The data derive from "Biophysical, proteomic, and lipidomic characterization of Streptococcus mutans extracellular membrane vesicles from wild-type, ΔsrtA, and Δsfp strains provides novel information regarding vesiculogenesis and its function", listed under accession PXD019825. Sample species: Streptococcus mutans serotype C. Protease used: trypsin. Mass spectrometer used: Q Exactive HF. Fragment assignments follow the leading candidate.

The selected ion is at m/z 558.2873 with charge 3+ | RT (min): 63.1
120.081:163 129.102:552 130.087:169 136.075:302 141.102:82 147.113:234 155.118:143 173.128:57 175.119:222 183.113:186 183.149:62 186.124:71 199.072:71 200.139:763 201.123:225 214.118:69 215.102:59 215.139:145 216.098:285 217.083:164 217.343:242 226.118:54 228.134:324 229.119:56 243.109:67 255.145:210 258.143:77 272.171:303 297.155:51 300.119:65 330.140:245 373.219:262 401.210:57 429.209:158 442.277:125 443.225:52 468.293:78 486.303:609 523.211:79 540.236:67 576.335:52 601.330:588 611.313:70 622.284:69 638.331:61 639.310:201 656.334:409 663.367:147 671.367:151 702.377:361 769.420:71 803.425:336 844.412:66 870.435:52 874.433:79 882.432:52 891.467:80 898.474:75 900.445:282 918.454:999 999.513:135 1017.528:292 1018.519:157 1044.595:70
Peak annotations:
y1 +R	175.119
y2 +P	272.171
y3 +T	373.219
y4 +L	486.303
y5 +D	601.330
y6 +T	702.377
y7 +T	803.425
y8 +D	918.454
y9 +V	1017.528
b2 +NL	228.134
b4 +SQ	443.225
b6 +NV	656.334
b8 +VD	870.435
y2-17	255.145
y4-18	468.293
y8-18	900.445
y9-18	999.513
b3-18	297.155
b5-17	540.236
b6-18	638.331
b6-17	639.310
a2	200.139
int. LS-28	173.128
int. LS-18	183.113
int. NV-28	186.124
int. DT-18	199.072
int. LS	201.123
int. NV	214.118
int. VD	215.102
int. LT	215.139
int. SQ	216.098
int. DT	217.083
int. DL	229.119
int. QN	243.109
int. SQN	330.140
int. SQNV	429.209
Match: NLSQNVVDTTDLTPR
Est. probability: 99%
PTMs: none
Molecular formula: C69H117N21O27
Intensity explained: 71%
Cleavages seen: 11 of 14
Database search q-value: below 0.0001
Protein's organism: Streptococcus mutans
Stretches of unproven order: N1-L2, S3-Q4, N5-V6